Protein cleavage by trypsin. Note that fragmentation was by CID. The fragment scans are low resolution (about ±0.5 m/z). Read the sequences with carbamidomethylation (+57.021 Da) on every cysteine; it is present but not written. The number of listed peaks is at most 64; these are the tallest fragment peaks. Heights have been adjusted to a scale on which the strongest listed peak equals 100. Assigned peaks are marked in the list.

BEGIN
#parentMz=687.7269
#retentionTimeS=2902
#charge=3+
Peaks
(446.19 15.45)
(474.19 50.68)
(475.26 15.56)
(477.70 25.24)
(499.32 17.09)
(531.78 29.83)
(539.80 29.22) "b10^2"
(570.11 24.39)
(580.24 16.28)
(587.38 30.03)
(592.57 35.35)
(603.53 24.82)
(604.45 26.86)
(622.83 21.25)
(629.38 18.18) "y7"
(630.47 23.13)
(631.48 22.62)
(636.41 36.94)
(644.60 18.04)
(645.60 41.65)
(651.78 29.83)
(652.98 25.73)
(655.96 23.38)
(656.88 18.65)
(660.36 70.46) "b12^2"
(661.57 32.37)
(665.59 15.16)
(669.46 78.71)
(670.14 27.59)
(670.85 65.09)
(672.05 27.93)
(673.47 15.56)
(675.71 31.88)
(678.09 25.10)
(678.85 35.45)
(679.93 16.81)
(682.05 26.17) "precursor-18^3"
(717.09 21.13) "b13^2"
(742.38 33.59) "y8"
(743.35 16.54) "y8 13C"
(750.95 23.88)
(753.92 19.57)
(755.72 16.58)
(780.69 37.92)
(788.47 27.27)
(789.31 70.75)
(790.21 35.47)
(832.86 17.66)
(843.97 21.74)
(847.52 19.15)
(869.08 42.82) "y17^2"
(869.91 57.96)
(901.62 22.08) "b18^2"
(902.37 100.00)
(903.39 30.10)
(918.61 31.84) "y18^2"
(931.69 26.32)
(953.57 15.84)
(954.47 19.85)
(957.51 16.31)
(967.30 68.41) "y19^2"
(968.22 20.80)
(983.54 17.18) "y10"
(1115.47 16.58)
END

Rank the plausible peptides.
KPVASICHGQQILAAAGVLK - 99%

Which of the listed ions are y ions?
y7, y8, y10, y17, y18 and y19.